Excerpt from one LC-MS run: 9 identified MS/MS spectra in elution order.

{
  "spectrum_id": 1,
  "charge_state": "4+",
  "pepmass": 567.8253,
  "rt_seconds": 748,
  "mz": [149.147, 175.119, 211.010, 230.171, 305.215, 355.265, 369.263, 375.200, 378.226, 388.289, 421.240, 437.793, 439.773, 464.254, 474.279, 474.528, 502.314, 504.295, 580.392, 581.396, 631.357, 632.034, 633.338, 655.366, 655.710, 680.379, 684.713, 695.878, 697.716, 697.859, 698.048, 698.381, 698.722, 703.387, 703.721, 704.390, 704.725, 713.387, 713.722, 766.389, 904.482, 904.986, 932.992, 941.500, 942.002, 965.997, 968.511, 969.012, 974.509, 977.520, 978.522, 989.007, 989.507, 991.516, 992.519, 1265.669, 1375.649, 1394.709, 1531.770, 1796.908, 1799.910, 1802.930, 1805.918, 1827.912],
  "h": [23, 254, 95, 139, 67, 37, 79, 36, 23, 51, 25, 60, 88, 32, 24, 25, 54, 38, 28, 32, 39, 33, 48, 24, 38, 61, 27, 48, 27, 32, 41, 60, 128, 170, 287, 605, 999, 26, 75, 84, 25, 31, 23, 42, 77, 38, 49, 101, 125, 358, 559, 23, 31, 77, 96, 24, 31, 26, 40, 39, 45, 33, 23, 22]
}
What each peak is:
- 175.119: y1
- 305.215: whole tag
- 369.263: b1++
- 375.200: y3
- 378.226: b4+++
- 421.240: b5+++
- 437.793: b2++
- 439.773: y5++
- 464.254: b6+++
- 502.314: b3++
- 504.295: y6++
- 631.357: b5++
- 632.034: b8+++
- 633.338: y8++
- 655.710: b9+++
- 695.878: b6++
- 697.859: y9++
- 698.722: b10+++
- 766.389: y10++
- 1265.669: y8
- 1394.709: y9
- 1531.770: y10
Candidates, best first:
  (+304.21)-K(+304.21)HEEEEAK(+304.21)AER [secure]
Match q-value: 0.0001
Source protein: Proteasome subunit alpha type-4 (Psma4, Q9R1P0)

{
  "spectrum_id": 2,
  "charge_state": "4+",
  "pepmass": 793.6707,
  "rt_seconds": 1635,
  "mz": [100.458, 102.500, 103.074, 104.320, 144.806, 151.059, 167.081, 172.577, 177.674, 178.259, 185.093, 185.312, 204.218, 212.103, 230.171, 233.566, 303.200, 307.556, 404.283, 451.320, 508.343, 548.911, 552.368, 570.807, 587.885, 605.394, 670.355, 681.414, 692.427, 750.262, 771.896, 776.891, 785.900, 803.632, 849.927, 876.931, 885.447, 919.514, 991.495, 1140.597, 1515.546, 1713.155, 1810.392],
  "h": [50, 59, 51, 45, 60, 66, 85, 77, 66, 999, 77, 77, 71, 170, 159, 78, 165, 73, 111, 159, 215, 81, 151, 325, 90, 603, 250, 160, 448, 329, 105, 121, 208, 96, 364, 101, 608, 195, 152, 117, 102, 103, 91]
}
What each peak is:
- 167.081: PS-H2O internal
- 185.093: PS internal
- 212.103: PN internal
- 303.200: y3++
- 451.320: y1
- 508.343: y2
- 570.807: b7++
- 605.394: y3
- 670.355: b9++
- 692.427: y4
- 776.891: b12-H2O++
- 785.900: b12++
- 849.927: b13++
- 876.931: b14-NH3++
- 885.447: b14++
- 1140.597: b7
Candidates, best first:
  (+304.21)-REHANIDAQSGSQAPNPSTTISPGK(+304.21) [probable]
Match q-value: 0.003
Source protein: NAD-dependent protein deacetylase sirtuin-2 (Sirt2, Q8VDQ8)

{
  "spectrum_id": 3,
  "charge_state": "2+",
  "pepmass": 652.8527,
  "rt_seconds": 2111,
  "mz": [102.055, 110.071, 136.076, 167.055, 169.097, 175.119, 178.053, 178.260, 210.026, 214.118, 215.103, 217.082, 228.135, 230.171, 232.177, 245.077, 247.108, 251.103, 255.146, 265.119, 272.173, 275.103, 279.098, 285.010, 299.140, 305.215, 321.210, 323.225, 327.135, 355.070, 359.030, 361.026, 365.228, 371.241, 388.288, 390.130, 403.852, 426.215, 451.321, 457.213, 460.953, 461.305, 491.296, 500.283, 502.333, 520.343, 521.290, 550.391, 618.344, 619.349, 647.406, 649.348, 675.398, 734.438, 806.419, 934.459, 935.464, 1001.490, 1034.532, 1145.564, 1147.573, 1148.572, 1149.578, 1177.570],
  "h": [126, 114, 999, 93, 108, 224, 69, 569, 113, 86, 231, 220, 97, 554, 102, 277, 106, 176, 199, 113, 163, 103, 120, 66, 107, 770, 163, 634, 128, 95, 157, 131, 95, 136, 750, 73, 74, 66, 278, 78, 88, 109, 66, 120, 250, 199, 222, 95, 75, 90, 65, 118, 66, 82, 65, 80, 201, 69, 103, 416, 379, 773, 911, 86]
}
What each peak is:
- 102.055: E immonium
- 175.119: y1
- 255.146: y2-NH3
- 272.173: y2
- 305.215: whole tag
- 371.241: y3
- 491.296: b1
- 500.283: y4
- 619.349: b2
- 934.459: b5
Candidates, best first:
  (+304.21)-WQGEEVPR [probable]
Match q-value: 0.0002
Source protein: LIM domain and actin-binding protein 1 (Lima1, Q9ERG0)

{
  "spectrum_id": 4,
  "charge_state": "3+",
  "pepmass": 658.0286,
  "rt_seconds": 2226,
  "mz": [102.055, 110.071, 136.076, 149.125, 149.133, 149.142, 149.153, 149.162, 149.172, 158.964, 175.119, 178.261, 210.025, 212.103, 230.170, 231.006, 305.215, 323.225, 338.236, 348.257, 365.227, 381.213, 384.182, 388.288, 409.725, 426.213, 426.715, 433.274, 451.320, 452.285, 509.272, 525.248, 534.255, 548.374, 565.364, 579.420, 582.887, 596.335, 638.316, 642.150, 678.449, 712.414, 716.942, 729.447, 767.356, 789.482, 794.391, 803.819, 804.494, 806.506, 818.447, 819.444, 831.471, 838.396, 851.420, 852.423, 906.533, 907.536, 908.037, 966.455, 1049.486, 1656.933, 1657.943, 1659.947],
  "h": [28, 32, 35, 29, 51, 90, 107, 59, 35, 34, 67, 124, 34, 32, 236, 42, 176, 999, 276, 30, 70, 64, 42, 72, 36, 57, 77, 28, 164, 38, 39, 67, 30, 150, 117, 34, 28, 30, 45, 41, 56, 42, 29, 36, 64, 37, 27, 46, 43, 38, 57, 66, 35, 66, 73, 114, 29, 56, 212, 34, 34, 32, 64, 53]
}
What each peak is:
- 102.055: E immonium
- 305.215: whole tag
- 451.320: y1
- 509.272: b2
- 565.364: y2
- 638.316: b3
- 678.449: y3
- 767.356: b4
- 789.482: y4-NH3
- 806.506: y4
- 838.396: b5
- 966.455: b6
- 1049.486: b7-H2O
Candidates, best first:
  (+304.21)-GM(+15.99)EEAQTVQLNK(+304.21) [probable]
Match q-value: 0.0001
Source protein: Vacuolar protein sorting-associated protein 37B (Vps37b, Q8R0J7)

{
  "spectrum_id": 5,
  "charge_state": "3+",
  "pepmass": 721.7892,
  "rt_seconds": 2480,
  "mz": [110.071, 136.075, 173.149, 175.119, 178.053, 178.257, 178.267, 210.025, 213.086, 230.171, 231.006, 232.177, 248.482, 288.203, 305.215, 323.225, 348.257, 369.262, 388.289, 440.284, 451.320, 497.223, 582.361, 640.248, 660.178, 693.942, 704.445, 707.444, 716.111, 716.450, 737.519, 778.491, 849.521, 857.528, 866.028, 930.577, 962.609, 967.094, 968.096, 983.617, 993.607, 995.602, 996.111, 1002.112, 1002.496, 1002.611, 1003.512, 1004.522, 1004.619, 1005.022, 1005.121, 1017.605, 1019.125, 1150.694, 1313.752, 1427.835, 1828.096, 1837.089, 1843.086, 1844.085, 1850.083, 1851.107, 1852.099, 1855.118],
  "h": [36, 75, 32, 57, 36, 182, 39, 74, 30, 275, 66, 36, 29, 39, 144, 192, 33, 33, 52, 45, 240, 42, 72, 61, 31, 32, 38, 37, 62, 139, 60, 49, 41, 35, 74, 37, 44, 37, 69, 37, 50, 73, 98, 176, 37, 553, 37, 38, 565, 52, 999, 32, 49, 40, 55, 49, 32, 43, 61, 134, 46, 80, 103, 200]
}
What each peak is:
- 136.075: Y immonium
- 305.215: whole tag
- 369.262: b1++
- 451.320: y1
- 704.445: y3-NH3
- 716.111: p-NH3+++
- 716.450: p-NH3+++ isotope
- 737.519: b1
- 778.491: y4
- 849.521: y5
- 962.609: y6
- 1150.694: y8
- 1313.752: y9
Candidates, best first:
  (+304.21)-K(+304.21)IYSTLAGNRK(+304.21) [probable]
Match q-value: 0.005
Source protein: Electrogenic aspartate/glutamate antiporter SLC25A13, mitochondrial (Slc25a13, Q9QXX4)

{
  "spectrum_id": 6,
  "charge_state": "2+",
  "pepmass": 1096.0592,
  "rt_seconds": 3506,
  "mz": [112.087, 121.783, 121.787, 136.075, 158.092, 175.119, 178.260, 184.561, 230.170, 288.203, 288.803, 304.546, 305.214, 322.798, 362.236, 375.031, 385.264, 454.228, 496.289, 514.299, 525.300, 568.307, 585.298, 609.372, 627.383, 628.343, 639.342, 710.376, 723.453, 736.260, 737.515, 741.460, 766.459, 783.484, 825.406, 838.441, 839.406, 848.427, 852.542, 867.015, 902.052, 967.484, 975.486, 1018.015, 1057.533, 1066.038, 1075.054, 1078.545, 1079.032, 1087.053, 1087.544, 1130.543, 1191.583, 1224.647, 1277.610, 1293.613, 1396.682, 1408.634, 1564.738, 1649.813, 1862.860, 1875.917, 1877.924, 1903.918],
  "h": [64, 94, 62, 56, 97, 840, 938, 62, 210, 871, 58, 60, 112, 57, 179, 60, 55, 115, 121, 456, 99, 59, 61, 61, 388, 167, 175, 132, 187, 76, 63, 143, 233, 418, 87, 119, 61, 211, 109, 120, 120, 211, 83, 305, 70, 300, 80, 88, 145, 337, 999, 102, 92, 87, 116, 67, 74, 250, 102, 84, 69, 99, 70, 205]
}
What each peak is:
- 112.087: R-NH3 immonium
- 136.075: Y immonium
- 158.092: y1-NH3
- 175.119: y1
- 288.203: y2
- 305.214: whole tag
- 362.236: b1
- 496.289: y4-H2O
- 514.299: y4
- 525.300: b2
- 609.372: y5-H2O
- 627.383: y5
- 639.342: b3
- 710.376: b4
- 766.459: y6-NH3
- 783.484: y6
- 825.406: y13-NH3++
- 838.441: b5
- 839.406: b11++
- 967.484: b6
- 1087.053: p-H2O++
- 1087.544: p-NH3++
- 1130.543: b7
- 1224.647: y9
- 1293.613: b8
- 1408.634: b9
- 1564.738: b10
- 1875.917: a13
- 1903.918: b13
Candidates, best first:
  (+304.21)-GYNAQEYYDRIPELR [secure]
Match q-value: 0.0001

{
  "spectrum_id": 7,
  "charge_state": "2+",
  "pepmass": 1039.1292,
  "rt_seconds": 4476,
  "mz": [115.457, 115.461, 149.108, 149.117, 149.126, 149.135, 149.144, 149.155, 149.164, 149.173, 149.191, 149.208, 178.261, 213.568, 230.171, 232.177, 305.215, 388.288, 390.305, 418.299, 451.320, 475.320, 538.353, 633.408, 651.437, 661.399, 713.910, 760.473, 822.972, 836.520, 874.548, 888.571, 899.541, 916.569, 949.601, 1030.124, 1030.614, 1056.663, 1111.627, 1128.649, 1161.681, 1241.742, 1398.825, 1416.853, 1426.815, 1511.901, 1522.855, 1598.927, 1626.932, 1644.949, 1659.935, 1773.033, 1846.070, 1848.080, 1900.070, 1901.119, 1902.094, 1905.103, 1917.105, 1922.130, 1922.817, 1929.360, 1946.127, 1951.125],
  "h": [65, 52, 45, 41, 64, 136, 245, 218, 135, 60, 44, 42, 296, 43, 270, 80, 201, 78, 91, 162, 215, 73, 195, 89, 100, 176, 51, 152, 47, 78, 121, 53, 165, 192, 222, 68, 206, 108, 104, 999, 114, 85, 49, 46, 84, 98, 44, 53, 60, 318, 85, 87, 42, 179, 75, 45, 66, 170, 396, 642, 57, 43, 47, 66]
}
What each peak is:
- 305.215: whole tag
- 390.305: a1
- 418.299: b1
- 451.320: y1
- 475.320: b2
- 538.353: y2
- 633.408: a3
- 651.437: y3
- 661.399: b3
- 713.910: b10++
- 760.473: b4
- 836.520: y5
- 888.571: a5
- 899.541: b5-NH3
- 916.569: b5
- 949.601: y6
- 1030.124: p-H2O++
- 1030.614: p-NH3++
- 1111.627: b7-NH3
- 1128.649: b7
- 1161.681: y8
- 1241.742: b8
- 1398.825: a10
- 1416.853: y10
- 1426.815: b10
- 1598.927: a12
- 1626.932: b12
Candidates, best first:
  (+304.21)-LGWVRPDLGQLSK(+304.21) [secure]
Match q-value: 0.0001
Source protein: NADH dehydrogenase [ubiquinone] 1 alpha subcomplex subunit 8 (Ndufa8, Q9DCJ5)

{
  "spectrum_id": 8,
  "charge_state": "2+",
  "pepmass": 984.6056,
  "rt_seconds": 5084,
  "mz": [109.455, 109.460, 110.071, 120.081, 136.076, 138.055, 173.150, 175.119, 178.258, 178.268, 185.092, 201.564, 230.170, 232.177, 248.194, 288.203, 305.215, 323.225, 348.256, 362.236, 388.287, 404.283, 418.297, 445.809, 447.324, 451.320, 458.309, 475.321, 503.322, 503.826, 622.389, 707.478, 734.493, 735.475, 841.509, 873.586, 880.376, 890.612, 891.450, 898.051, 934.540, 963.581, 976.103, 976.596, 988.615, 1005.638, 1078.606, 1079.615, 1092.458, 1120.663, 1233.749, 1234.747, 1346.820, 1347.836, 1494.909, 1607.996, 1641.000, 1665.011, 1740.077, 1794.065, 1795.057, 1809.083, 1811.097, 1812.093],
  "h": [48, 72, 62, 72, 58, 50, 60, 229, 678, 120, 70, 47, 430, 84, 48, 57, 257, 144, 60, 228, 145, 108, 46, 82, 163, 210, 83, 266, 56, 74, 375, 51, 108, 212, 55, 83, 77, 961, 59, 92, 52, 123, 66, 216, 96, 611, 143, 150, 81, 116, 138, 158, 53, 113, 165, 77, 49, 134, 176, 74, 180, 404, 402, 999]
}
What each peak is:
- 120.081: F immonium
- 175.119: y1
- 288.203: y2
- 305.215: whole tag
- 362.236: b1
- 447.324: a2
- 458.309: y4
- 475.321: b2
- 503.322: y6++
- 622.389: b3
- 707.478: a4
- 735.475: b4
- 873.586: y5-NH3
- 890.612: y5
- 963.581: b6
- 976.103: p-NH3++
- 988.615: y6-NH3
- 1005.638: y6
- 1078.606: b7
- 1079.615: b7 isotope
- 1120.663: y7
- 1233.749: y8
- 1234.747: y8 isotope
Candidates, best first:
  (+304.21)-GLFIIDDK(+304.21)GILR [probable]
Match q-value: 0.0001
Source protein: Peroxiredoxin-1 (Prdx1, P35700)

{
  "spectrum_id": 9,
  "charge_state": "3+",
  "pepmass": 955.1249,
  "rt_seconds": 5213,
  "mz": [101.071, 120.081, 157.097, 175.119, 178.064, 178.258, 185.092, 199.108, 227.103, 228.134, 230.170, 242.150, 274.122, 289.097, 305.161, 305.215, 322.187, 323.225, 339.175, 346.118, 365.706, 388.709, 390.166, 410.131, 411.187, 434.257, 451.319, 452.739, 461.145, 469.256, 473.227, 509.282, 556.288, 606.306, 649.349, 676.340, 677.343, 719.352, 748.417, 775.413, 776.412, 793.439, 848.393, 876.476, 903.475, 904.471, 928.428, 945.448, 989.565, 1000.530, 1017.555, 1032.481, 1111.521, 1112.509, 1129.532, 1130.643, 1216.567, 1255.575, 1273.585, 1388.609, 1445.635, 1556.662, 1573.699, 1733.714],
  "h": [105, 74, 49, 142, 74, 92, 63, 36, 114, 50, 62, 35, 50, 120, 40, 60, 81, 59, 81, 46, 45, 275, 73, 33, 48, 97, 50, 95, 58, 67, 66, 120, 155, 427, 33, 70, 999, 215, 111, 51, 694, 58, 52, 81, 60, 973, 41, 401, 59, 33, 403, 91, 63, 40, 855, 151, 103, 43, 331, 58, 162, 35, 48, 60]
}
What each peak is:
- 101.071: Q immonium
- 120.081: F immonium
- 157.097: SP-CO internal
- 175.119: y1
- 185.092: SP internal
- 199.108: PE-CO internal
- 227.103: PE internal
- 228.134: VQ internal
- 242.150: QL internal
- 274.122: LC(+57.02) internal
- 289.097: C(+57.02)Q internal
- 305.161: y2-NH3
- 305.215: whole tag
- 322.187: y2
- 346.118: C(+57.02)QG internal
- 390.166: PEY internal
- 411.187: PSPE internal
- 434.257: b1
- 461.145: C(+57.02)QGD internal
- 469.256: y3
- 473.227: y7++
- 556.288: y4
- 606.306: b3
- 649.349: a4
- 677.343: b4
- 719.352: y5
- 748.417: a5
- 776.412: b5
- 848.393: y6
- 876.476: a6
- 904.471: b6
- 928.428: y7-NH3
- 945.448: y7
- 989.565: a7
- 1000.530: b7-NH3
- 1017.555: b7
- 1032.481: y8
- 1111.521: y9-H2O
- 1112.509: y9-NH3
- 1129.532: y9
- 1130.643: b8
- 1216.567: y10
- 1255.575: y11-H2O
- 1273.585: y11
- 1388.609: y12
- 1445.635: y13
- 1556.662: y14-NH3
- 1573.699: y14
- 1733.714: y15
Candidates, best first:
  (+304.21)-EGDAVQLLC(+57.02)QGDGSPSPEYSFFR [secure]
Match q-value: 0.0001
Source protein: Basal cell adhesion molecule (Bcam, Q9R069)

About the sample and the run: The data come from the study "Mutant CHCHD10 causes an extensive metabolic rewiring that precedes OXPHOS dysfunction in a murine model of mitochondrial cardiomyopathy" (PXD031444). The specimen is from Mus musculus. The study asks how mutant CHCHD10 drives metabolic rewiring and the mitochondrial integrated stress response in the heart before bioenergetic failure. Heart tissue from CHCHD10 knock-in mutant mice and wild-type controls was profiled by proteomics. Sample details: material: heart. Digestion of the proteins employed trypsin. Spectra were recorded on Orbitrap Fusion Lumos using HCD fragmentation.